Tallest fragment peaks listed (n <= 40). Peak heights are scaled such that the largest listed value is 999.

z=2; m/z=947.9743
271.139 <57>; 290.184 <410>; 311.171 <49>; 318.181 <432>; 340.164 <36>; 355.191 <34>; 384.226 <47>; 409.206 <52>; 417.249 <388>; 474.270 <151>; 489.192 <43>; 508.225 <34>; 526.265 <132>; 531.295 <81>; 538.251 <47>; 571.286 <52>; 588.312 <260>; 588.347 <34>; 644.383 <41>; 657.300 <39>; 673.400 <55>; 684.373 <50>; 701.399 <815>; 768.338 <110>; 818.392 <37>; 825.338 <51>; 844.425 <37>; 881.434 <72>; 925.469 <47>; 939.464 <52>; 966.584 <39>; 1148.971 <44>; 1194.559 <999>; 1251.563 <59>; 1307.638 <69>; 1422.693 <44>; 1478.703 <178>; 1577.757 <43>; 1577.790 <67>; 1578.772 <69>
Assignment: (+57.02)-LFVGNLPTDITEEDFK
Conf.: moderate
Also possible: -
Measured neutral mass: 1893.934 Da
Fragment matches:
y3 409.206
y4 538.251
y6 768.338
y7 881.434
y10 1194.559
y11 1307.638
y13 1478.703
y14 1577.757
b2 318.181
b3 417.249
b4 474.270
b5 588.312
b6 701.399
b5-NH3 571.286
b6-NH3 684.373
a2 290.184
a6 673.400
prec-NH3^2 939.464
int. VGN 271.139
int. VGNL 384.226
y14+i 1578.772

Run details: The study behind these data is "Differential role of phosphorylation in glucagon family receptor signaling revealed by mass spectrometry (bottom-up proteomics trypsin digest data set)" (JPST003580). Origin (species): Homo sapiens. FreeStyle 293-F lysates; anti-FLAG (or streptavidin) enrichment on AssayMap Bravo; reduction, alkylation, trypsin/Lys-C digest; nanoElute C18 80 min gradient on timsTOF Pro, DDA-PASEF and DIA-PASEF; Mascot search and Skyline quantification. Enzyme used for proteolysis: trypsin.